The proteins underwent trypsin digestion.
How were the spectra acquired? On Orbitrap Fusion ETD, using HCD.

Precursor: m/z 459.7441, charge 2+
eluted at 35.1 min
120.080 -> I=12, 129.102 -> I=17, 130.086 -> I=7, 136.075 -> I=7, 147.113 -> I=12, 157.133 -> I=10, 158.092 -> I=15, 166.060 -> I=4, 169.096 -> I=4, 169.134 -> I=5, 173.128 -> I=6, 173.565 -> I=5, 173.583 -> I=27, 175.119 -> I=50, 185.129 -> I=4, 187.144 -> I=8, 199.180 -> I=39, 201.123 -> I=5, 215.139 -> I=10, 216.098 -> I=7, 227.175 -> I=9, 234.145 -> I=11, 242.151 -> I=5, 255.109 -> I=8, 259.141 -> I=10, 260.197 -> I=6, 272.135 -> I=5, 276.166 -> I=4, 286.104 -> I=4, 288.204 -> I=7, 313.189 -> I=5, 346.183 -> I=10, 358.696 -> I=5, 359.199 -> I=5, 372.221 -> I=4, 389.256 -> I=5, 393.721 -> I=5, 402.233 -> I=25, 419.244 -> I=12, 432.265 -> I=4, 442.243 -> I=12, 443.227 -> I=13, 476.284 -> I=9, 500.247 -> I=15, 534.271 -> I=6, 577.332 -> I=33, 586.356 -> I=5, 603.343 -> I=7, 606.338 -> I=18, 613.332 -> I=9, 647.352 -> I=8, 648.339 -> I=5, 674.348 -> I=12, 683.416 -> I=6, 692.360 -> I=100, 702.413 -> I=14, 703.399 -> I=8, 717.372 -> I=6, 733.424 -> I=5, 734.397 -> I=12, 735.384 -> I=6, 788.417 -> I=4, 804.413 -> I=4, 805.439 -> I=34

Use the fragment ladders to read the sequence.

Precursor (2+) at m/z 459.7441: neutral mass 917.474 Da.

Reading from the C-terminal end, the y series starts at water plus a proton (19.018):
y1 175.119: +156.101 = R
y3 419.244: +244.125 = a gap that may be F + P, or L/I + M (this step gives no order)
y4 534.271: +115.027 = D
y5 647.352: +113.081 = L/I
From the final y ion to the whole peptide (MH+): 271.13 = a gap that may be D + R (this step gives no order)

b ladder as read from the N-terminus, with a proton (1.007) as the base:
b2 272.135: +271.128 = a gap that may be D + R (this step gives no order)
b4 500.247: +228.112 = a gap that may be D + L/I, or E + V, or M + P (this step gives no order)
b5 613.332: +113.085 = L/I
Taking water and the last b ion from MH+ leaves 287.14 = a gap that may be M + R, or T + W (this step gives no order)

Across the two ladders, b 613.332 to the complement of y 175.119: 131.04 = M

Putting the steps together: [gap 271.128]LDLMR. This is not a full sequence. Mass does not tell L from I, so L stands for either.

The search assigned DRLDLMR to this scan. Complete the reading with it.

- DR: calculated 271.128, observed 271.128
Total: 917.475 Da calculated, 917.474 Da from the precursor.

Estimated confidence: 0.99
Ion assignments: 175.119 (y1), 402.233 (y6 2+), 158.092 (y1-NH3), 500.247 (b4), 419.244 (y3), 613.332 (b5), 647.352 (y5), 255.109 (b2-NH3), 534.271 (y4), 393.721 (y6-NH3 2+), 272.135 (b2)
Probably mixed in: IIDTSLTR [z=2] - 227.175 (b2), 276.166 (y2), 476.284 (y4), 577.332 (y5), 692.360 (y6), 805.439 (y7)